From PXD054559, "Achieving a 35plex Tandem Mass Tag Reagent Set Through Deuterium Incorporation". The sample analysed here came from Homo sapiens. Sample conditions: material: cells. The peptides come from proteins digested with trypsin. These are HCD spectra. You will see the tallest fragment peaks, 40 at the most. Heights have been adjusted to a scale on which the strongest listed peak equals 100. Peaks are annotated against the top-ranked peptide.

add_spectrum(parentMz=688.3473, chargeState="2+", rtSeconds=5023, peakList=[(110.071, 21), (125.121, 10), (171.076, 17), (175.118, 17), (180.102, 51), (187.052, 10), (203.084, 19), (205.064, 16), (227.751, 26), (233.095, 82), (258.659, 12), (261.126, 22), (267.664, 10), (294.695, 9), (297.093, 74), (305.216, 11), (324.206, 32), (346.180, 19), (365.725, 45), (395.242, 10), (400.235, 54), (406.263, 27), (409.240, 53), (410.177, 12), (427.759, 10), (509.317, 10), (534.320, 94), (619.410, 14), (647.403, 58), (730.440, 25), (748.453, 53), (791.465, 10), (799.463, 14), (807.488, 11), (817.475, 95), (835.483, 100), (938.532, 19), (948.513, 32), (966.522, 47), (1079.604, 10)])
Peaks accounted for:
m/z 233.095: y2-CH4SO
m/z 261.126: internal-LM(+15.99)
m/z 297.093: y2
m/z 305.216: tag ion
m/z 346.180: y3-CH4SO
m/z 406.263: b1
m/z 410.177: y3
m/z 534.320: b2
m/z 619.410: a3
m/z 647.403: b3
m/z 730.440: b4-H2O
m/z 748.453: b4
m/z 807.488: a5
m/z 817.475: b5-H2O
m/z 835.483: b5
m/z 938.532: a6
m/z 948.513: b6-H2O
m/z 966.522: b6
m/z 1079.604: b7
Proposed peptide: (+304.21)-TQLTSMLM(+15.99)M
Confidence: 0.80
Competing matches: (+304.21)-TQLTSMLMM(+15.99) - 0.05
The site of the modification is ambiguous.
Source protein: Mitochondrial-processing peptidase subunit alpha (PMPCA, Q10713) | Residues: 429-437 | Species: Homo sapiens